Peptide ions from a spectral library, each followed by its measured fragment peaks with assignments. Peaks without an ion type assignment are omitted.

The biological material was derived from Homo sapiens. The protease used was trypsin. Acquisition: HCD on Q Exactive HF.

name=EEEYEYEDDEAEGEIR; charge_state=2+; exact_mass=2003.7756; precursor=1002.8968
Peak m/z,Intensity,annotation
175.119,152,y1
231.098,120,a2
241.082,301,b2-H2O
259.093,228,b2
265.119,118,int. EY-CO
275.103,89,int. EY-H2O
288.204,167,y2
293.114,373,int. EY
370.126,263,b3-H2O
388.136,307,b3
404.146,114,int. EEY-H2O
422.155,136,int. EEY
474.269,319,y4
533.188,148,b4-H2O
551.196,81,b4
603.311,171,y5
662.233,72,b5-H2O
674.347,204,y6
680.242,84,b5
803.391,234,y7
918.417,291,y8
1033.443,507,y9
1144.474,115,y10-H2O
1162.487,701,y10
1325.554,999,y11
1436.592,117,y12-H2O
1454.596,463,y12
1617.656,233,y13
$$$$
Confidence in the match: 99%

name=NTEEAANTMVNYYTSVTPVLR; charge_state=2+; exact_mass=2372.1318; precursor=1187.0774
Peak m/z,Intensity,annotation
175.119,166,y1
216.098,266,b2
327.130,92,b3-H2O
330.131,106,int. EEA
345.139,78,b3
474.184,170,b4
484.324,595,y4
527.209,88,b5-H2O
528.195,85,b5-NH3
545.220,170,b5
585.372,542,y5
598.245,145,b6-H2O
599.231,125,b6-NH3
616.257,143,b6
684.439,107,y6
771.473,290,y7
813.331,113,b8-H2O
814.325,125,b8-NH3
831.346,155,b8
872.521,395,y8
945.362,87,b9-NH3
1035.586,519,y9
1044.438,80,b10-NH3
1198.653,303,y10
1312.691,999,y11
1411.759,701,y12
1542.804,568,y13
1643.850,457,y14
1740.876,164,y15-NH3
1757.899,593,y15
1828.943,406,y16
1899.977,229,y17
2029.017,83,y18
$$$$
Confidence in the match: 99%